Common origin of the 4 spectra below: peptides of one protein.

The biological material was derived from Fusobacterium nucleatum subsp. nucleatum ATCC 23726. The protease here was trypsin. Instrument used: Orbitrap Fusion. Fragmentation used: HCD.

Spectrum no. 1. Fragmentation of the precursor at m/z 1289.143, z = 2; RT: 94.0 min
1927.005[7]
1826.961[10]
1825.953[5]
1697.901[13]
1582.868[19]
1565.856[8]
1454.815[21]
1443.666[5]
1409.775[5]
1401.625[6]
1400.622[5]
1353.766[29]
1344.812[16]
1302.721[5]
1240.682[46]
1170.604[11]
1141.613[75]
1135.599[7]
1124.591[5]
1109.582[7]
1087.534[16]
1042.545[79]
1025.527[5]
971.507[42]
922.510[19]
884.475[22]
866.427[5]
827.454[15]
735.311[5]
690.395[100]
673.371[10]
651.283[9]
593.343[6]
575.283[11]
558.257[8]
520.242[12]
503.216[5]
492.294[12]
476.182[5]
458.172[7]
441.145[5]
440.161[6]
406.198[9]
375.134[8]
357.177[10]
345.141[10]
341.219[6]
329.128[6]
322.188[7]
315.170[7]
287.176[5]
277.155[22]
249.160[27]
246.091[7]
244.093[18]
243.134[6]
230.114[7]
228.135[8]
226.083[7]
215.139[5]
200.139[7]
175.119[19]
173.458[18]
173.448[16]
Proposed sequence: YLENMTQDQTLVVASGHPTGLFR [confident, 99%]
Annotation:
y1: 175.119
y2: 322.188
y4: 492.294
y5: 593.343
y6: 690.395
y7: 827.454
y8: 884.475
y9: 971.507
y10: 1042.545
y11: 1141.613
y12: 1240.682
y13: 1353.766
y14: 1454.815
y15: 1582.868
y16: 1697.901
y17: 1825.953
y18: 1927.005
b2: 277.155
b3: 406.198
b4: 520.242
b5: 651.283
y6-NH3: 673.371
y10-NH3: 1025.527
y11-NH3: 1124.591
y15-NH3: 1565.856
b4-NH3: 503.216
a2: 249.160
int(TL): 215.139
int(EN-H2O): 226.083
int(TQ): 230.114
int(LE): 243.134
int(EN): 244.093
int(NM): 246.091
int(TQD): 345.141
int(LEN): 357.177
int(ENM): 375.134
int(ENMT): 476.182
y17 iso1: 1826.961

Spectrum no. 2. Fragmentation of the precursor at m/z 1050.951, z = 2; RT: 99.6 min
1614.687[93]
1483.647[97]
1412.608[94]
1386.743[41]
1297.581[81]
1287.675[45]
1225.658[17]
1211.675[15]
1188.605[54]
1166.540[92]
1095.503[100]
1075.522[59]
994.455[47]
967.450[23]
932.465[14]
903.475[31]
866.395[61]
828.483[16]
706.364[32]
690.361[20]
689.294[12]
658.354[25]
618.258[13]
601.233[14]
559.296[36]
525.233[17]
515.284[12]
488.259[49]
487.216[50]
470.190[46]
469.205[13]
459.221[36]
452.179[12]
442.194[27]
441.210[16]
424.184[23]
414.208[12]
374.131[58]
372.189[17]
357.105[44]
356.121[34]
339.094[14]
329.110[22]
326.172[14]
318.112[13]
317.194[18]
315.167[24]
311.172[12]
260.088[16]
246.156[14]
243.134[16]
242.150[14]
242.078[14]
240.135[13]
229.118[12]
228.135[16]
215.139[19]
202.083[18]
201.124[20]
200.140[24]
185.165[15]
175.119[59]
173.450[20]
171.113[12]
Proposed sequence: DGSNIMADMATQC(+57.02)FAGNAAR [confident, 99%]
Annotation:
y1: 175.119
y2: 246.156
y3: 317.194
y5: 488.259
y6: 559.296
y7: 706.364
y8: 866.395
y9: 994.455
y10: 1095.503
y11: 1166.540
y12: 1297.581
y13: 1412.608
y14: 1483.647
y15: 1614.687
b3: 260.088
b4: 374.131
b5: 487.216
b6: 618.258
b7: 689.294
y4-NH3: 414.208
b3-H2O: 242.078
b4-H2O: 356.121
b4-NH3: 357.105
b5-H2O: 469.205
b5-NH3: 470.190
b6-NH3: 601.233
a5: 459.221
int(NI-CO): 200.140
int(SN): 202.083
int(NI): 228.135
int(SNI): 315.167
int(MAD): 318.112
int(GSNI): 372.189

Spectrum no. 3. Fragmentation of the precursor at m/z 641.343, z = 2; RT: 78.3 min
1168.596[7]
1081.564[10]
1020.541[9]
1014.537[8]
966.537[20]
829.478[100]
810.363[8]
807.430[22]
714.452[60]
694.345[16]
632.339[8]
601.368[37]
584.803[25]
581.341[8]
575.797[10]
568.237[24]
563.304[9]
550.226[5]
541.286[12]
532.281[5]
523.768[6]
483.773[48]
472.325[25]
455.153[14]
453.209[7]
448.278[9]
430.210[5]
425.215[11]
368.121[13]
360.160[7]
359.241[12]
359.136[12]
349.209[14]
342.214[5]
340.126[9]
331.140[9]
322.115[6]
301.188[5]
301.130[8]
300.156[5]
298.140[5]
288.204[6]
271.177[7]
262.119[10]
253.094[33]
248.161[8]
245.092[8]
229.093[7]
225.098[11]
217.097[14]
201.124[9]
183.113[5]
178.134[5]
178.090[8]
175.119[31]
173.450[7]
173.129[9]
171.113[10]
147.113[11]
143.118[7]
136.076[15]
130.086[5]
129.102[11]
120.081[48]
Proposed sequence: LSDHDIELALR [confident, 99%]
Annotation:
y1: 175.119
y2: 288.204
y3: 359.241
y4: 472.325
y5: 601.368
y5++: 301.188
y6: 714.452
y7: 829.478
y8: 966.537
y8++: 483.773
y9: 1081.564
y9++: 541.286
y10: 1168.596
y10++: 584.803
b2: 201.124
b4: 453.209
b5: 568.237
b7: 810.363
y2-NH3: 271.177
y3-NH3: 342.214
y9-H2O++: 532.281
y10-H2O++: 575.797
b2-H2O: 183.113
b3-H2O: 298.140
b5-H2O: 550.226
a2: 173.129
a4: 425.215
p-H2O++: 632.339
int(DH-CO): 225.098
int(DH): 253.094
int(SDH-H2O): 322.115
int(SDH): 340.126
int(DHD): 368.121
int(SDHD): 455.153
Looks chimeric with: FNGGVIMDVTTK [z=2] - y1 147.113, y2 248.161, b2 262.119, y3 349.209, y4 448.278, y5 563.304, y6 694.345, y7 807.430, y10 1020.541

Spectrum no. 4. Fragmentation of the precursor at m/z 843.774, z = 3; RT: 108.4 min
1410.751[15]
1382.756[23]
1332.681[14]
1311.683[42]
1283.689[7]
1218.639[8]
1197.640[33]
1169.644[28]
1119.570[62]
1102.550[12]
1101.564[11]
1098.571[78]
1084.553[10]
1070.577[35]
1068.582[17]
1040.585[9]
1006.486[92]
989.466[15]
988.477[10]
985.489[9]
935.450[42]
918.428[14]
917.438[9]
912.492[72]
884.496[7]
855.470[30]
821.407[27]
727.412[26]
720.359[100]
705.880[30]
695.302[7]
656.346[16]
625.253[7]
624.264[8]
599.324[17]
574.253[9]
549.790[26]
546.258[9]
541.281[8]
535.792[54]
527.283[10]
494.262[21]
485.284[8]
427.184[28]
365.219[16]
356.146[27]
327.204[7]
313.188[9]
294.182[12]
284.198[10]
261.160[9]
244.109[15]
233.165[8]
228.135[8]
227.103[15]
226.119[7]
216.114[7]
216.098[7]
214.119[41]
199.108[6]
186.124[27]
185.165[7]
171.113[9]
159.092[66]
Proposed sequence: INTRLEQGWVNVIANTPEEAFK [confident, 99%]
Annotation:
y2: 294.182
y3: 365.219
y4: 494.262
y6: 720.359
y7: 821.407
y8: 935.450
y9: 1006.486
y10: 1119.570
y11: 1218.639
y12: 1332.681
b2: 228.135
b4: 485.284
b6: 727.412
b7: 855.470
b8: 912.492
b9: 1098.571
b9++: 549.790
b10: 1197.640
b10++: 599.324
b11: 1311.683
b11++: 656.346
b12: 1410.751
b12++: 705.880
y8-H2O: 917.438
y8-NH3: 918.428
y9-H2O: 988.477
y9-NH3: 989.466
y10-H2O: 1101.564
y10-NH3: 1102.550
b9-NH3++: 541.281
a8: 884.496
a9: 1070.577
a10: 1169.644
a11: 1283.689
a12: 1382.756
int(TP-CO): 171.113
int(VN-CO): 186.124
int(TP): 199.108
int(VN): 214.119
int(NT): 216.098
int(GW-CO): 216.114
int(PE): 227.103
int(GW): 244.109
int(VIA): 284.198
int(VNV): 313.188
int(NVI): 327.204
int(PEE): 356.146
int(PEEA): 427.184
int(PEEAF): 574.253
W immonium: 159.092

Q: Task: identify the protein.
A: Urocanate hydratase (hutU, D5RDU2).

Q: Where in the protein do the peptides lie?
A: LSDHDIELALR (41-51), YLENMTQDQTLVVASGHPTGLFR (149-171), INTRLEQGWVNVIANTPEEAFK (285-306), DGSNIMADMATQCFAGNAAR (560-579).

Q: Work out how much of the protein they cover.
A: Coverage: 76 of 673 residues, 11%.